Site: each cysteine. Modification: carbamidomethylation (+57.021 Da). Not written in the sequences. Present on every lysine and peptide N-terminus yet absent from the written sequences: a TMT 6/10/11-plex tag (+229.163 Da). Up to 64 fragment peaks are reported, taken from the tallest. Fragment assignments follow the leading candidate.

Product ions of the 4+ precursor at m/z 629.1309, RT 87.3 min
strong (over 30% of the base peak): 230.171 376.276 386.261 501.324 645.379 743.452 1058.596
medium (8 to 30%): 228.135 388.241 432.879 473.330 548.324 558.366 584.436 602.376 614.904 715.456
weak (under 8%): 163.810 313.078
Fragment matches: y1 = 376.276, y3 = 548.324, y4 = 645.379, y6 2+ = 558.366, y7 2+ = 614.904, b2 = 388.241, b3 = 501.324, b5 = 743.452, b8 = 1058.596, a3 = 473.330, a5 = 715.456, int. VQ = 228.135, int. LIK = 584.436, cleaved tag = 230.171
Candidate peptides:
- GTIEILSDVQLIKPGDK, 99%
Error: -5.6 ppm | Backbone bonds with an ion: 9 of 16 | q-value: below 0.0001 | Protein match: Large ribosomal subunit protein uL10 (rplp0, Q9PV90) | Neutral mass: 2512.494 Da

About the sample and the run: Sample from Danio rerio. Sample conditions: material: testis; time: 21 days exposure. The protease used was trypsin. MS used: Q Exactive.